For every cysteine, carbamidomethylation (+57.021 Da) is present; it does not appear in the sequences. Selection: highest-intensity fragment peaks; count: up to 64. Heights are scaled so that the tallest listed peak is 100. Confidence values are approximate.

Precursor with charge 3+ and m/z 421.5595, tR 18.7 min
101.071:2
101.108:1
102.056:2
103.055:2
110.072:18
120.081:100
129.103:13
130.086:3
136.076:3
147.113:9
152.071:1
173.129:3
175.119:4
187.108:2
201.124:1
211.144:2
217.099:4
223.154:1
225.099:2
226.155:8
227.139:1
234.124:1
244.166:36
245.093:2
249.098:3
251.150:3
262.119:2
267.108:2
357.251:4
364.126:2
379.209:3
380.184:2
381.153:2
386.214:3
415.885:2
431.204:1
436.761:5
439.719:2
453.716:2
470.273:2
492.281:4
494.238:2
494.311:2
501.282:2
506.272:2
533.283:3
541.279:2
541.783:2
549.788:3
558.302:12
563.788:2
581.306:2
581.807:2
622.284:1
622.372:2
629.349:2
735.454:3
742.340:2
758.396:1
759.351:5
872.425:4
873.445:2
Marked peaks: 147.113 (y1), 244.166 (y2), 357.251 (y3), 494.311 (y4), 622.372 (y5), 735.454 (y6), 436.761 (y7²⁺), 501.282 (y8²⁺), 558.302 (y9²⁺), 262.119 (b2), 453.716 (b7²⁺), 129.103 (y1-H2O), 130.086 (y1-NH3), 226.155 (y2-H2O), 227.139 (y2-NH3), 492.281 (y8-H2O²⁺), 245.093 (b2-NH3), 234.124 (a2), 415.885 (p-NH3³⁺), 211.144 (int(LP)), 223.154 (int(HL-CO)), 249.098 (int(EH-H2O)), 251.150 (int(HL)), 267.108 (int(EH)), 379.209 (int(HLQ)), 381.153 (int(NEH)), 494.238 (int(NEHL)), 101.071 (immonium Q), 101.108 (immonium K), 102.056 (immonium E), 110.072 (immonium H), 120.081 (immonium F)
Assignment: FNEHLQHLPK (confidence 99%)
Modifications: none | Error: -0.1 ppm | Matched intensity: 79% | Bond coverage: 9 of 9 | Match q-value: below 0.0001 | From protein: Thiol:disulfide interchange protein DsbD (dsbD, Q7MZX2) | Protein positions: 566-575 | Taxon: Photorhabdus laumondii | Stretches of unproven order: none

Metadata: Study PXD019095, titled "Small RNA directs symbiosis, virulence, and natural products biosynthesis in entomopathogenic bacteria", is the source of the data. The sample material stems from Photorhabdus laumondii. Cleavage enzyme: trypsin. Tandem mass spectra were obtained on Q Exactive.